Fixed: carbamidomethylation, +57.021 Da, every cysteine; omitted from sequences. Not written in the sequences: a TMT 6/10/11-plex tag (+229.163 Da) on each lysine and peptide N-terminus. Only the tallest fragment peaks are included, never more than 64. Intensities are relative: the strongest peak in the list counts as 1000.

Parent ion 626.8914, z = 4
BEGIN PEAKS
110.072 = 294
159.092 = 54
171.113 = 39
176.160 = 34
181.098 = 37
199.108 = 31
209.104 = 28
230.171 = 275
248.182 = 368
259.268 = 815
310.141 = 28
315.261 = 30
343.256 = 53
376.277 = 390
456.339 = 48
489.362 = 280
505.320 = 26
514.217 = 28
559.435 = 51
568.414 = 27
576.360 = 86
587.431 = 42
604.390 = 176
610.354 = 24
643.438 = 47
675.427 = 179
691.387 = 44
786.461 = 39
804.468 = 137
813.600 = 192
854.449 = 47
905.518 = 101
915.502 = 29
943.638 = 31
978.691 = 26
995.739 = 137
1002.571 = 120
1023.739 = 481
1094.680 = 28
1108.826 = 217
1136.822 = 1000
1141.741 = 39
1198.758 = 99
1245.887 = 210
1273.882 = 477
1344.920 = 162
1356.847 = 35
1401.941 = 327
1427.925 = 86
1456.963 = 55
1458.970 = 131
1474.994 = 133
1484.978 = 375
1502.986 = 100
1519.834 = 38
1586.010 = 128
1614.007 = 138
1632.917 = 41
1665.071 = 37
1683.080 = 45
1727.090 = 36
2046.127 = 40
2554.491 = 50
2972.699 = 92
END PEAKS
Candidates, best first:
1. LLKPLLHAGTPTEADIK | 99%
PTMs: only the fixed ones | Molecular formula: C107[13C]12H201N24[15N]3O30 | Calculated mass: 2503.5346 Da | Error: +0.7 ppm | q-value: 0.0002 | Protein: Uncharacterized FAD-linked oxidoreductase YvdP (yvdP, O06997) | Protein positions: 265-281 | Taxon: Bacillus subtilis
Interpreted peaks: Imm-H at 110.07, internal TP-CO at 171.11, internal TP-H2O at 181.10, internal TP at 199.11, internal HA at 209.10, whole tag at 230.17, a1 at 315.26, b1 at 343.26, y1 at 376.28, b2 at 456.34, y2 at 489.36, internal PTEAD at 514.22, y3 at 604.39, y4 at 675.43, y5-H2O at 786.46, y5 at 804.47, b3 at 813.60, y6 at 905.52, a5 at 995.74, y7 at 1002.57, b5 at 1023.74, a6 at 1108.83, b6 at 1136.82, a7 at 1245.89, b7 at 1273.88, b8 at 1344.92, b9 at 1401.94, a10 at 1474.99, b10-H2O at 1484.98, b10 at 1502.99, b12-H2O at 1683.08

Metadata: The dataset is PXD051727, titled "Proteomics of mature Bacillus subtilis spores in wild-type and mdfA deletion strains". The sample originates from Bacillus subtilis PY79. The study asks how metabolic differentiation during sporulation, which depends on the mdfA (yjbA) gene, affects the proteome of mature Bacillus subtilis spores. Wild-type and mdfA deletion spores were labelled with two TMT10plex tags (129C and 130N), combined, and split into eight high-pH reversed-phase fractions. The sample: strain: PY79; material: mature spores; extract: high pH reversed-phase peptide fraction; fraction: 8. Proteins were proteolysed with trypsin. The instrument was Orbitrap Fusion.